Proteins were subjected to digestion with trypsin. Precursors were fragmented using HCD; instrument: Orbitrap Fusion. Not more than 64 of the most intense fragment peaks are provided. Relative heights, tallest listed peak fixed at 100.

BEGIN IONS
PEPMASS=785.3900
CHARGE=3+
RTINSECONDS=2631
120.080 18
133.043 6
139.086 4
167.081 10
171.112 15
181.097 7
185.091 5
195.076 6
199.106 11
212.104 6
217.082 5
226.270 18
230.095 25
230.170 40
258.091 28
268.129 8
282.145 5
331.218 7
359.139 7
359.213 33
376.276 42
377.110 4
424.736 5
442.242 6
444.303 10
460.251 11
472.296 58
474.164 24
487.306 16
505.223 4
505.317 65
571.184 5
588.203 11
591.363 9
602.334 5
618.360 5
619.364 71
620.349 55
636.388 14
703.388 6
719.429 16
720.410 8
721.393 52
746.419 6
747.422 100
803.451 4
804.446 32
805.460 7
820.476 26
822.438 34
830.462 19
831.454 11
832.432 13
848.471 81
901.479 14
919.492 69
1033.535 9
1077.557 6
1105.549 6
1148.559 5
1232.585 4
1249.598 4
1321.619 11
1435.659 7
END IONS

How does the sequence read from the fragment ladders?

At charge 3+, a precursor m/z of 785.3900 gives a neutral mass of 2353.148 Da.

Starting from water plus a proton (19.018), the y series reads from the C-terminus:
y1 376.276: +357.258 = K(+229.16)
y2 505.317: +129.041 = E
y3 620.349: +115.032 = D
y4 721.393: +101.044 = T
y5 822.438: +101.045 = T
y6 919.492: +97.054 = P
y7 1033.535: +114.043 = N
y8 1148.559: +115.024 = D
y9 1249.598: +101.039 = T
Gap from the last y ion to MH+: 1104.56 = a gap that this step does not resolve

The b series is read from the N-terminus and starts from a proton (1.007):
b1 359.213: +358.206 = E with the terminal +229.16
b2 472.296: +113.083 = L/I
b3 619.364: +147.068 = F
b4 747.422: +128.058 = Q
b5 848.471: +101.049 = T
b7 1105.549: +257.078 = a gap, perhaps C(+57.02) + P
b9 1321.619: +216.070 = a gap, perhaps D + T, or E + S
b10 1435.659: +114.040 = N

Reading, N- to C-terminus: [TMT6plex]-ELFQT[257.078 Da]TDNPTTDEK[TMT6plex] (unresolved stretches are given as masses). L stands for leucine or isoleucine, which have the same mass.

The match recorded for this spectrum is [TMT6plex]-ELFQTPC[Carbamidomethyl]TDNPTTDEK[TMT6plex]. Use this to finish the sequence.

- PC[Carbamidomethyl]: calculated 257.083, observed 257.078
The whole peptide comes to 2353.151 Da, against 2353.148 measured.

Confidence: secure, 99%
Peaks accounted for:
- 120.080: immonium F
- 133.043: immonium C(cam)
- 171.112: TP-CO internal
- 181.097: TP-H2O internal
- 199.106: TP internal
- 212.104: NP internal
- 217.082: TD internal
- 230.095: PC[Carbamidomethyl]-CO internal
- 230.170: whole tag
- 258.091: PC[Carbamidomethyl] internal
- 331.218: a1
- 359.139: TPC[Carbamidomethyl] internal
- 359.213: b1
- 376.276: y1
- 377.110: C[Carbamidomethyl]TD internal
- 444.303: a2
- 460.251: y6(2+)
- 472.296: b2
- 474.164: PC[Carbamidomethyl]TD internal
- 487.306: y2-H2O
- 505.317: y2
- 588.203: PC[Carbamidomethyl]TDN internal
- 591.363: a3
- 602.334: y3-H2O
- 619.364: b3
- 620.349: y3
- 719.429: a4
- 721.393: y4
- 747.422: b4
- 820.476: a5
- 822.438: y5
- 830.462: b5-H2O
- 848.471: b5
- 901.479: y6-H2O
- 919.492: y6
- 1033.535: y7
- 1077.557: a7
- 1105.549: b7
- 1148.559: y8
- 1232.585: y9-NH3
- 1249.598: y9
- 1321.619: b9
- 1435.659: b10